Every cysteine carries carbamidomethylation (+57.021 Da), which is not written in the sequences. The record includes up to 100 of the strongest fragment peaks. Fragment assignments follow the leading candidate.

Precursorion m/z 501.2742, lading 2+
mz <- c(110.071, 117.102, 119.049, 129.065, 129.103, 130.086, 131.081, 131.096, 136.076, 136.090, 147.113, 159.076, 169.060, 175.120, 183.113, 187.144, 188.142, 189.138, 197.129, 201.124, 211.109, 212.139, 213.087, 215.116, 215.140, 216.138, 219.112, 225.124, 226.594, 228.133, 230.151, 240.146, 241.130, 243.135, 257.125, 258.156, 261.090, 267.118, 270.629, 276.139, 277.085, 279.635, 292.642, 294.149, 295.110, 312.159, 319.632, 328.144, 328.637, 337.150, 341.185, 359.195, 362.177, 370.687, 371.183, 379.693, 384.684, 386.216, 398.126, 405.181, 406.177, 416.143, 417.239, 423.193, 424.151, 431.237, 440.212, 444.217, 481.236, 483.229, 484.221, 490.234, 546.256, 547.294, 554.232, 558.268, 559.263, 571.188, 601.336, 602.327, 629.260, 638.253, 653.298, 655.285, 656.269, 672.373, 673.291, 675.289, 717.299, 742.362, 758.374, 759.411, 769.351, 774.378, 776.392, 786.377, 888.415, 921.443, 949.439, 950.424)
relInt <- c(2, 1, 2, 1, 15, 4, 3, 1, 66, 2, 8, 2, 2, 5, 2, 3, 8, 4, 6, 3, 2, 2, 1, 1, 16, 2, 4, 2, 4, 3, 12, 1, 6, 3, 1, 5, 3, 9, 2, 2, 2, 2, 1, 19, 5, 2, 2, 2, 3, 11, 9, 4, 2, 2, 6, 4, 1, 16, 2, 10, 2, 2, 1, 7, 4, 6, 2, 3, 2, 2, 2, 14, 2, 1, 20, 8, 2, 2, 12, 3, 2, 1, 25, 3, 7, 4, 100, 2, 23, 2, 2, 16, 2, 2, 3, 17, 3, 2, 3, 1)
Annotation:
175.120 → y1
215.140 → a2
225.124 → b2-H2O
243.135 → b2
312.159 → b3-H2O
431.237 → y3
440.212 → b5-H2O
601.336 → y5
672.373 → y6
759.411 → y7
Best candidate: EISAGIQQR, good
Formula: C41H72N14O15 | Precursor mass error: +3.7 ppm | Share of listed intensity explained: 10% | Cleavages seen: 5 of 8 | Protein match: NAD(P)H-quinone oxidoreductase subunit 1, chloroplastic (ndhA, Q37165) | Organism: Arabidopsis thaliana | Neutral mass: 1000.534 Da

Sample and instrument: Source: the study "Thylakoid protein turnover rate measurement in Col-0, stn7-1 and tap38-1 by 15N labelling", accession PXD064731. Sample origin: Arabidopsis thaliana. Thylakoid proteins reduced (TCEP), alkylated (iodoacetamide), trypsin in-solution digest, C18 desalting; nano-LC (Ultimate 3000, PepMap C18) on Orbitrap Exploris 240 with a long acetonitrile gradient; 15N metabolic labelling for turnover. Experimental condition: strain: Col-0; genotype: wild type; treatment: 15N metabolic labelling. Digestion enzyme: trypsin. Instrument = Orbitrap Exploris 240; fragmentation = HCD.